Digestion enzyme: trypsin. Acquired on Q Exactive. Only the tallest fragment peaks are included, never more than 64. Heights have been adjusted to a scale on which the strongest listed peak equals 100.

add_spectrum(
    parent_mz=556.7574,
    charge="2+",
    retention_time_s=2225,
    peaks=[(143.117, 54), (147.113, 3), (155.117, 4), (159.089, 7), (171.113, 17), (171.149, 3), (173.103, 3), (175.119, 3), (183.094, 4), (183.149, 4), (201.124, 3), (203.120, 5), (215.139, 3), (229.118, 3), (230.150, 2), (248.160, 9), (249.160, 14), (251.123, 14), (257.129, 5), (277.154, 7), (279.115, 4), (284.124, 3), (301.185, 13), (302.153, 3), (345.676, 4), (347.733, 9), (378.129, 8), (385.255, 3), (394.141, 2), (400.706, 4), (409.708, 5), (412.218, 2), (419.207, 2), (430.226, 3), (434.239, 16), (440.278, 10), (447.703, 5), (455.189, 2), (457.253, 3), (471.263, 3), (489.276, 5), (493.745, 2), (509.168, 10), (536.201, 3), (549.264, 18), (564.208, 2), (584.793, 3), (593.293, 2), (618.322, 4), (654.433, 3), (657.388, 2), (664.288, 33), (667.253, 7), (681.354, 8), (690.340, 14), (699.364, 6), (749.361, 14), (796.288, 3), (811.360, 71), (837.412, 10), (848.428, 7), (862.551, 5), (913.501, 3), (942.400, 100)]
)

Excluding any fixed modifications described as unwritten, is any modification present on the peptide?
No.

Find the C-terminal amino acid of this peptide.
Lysine, K.

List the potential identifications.
AVMFDDWTK (high)

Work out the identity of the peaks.
y7 942.40, y6 811.36, a2 143.12, y5 664.29, y4 549.26, b2 171.11, y3 434.24, internal MFDD 509.17, y2 248.16, internal FDD 378.13, Imm-W 159.09, internal MF 279.12, y1 147.11, b3 302.15, y2-H2O 230.15, internal MFD 394.14, internal FDDW 564.21

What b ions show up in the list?
b2 and b3.

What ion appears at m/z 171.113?
Peak m/z 171.113 -> b2: the first 2 residues (AV), charge 1+.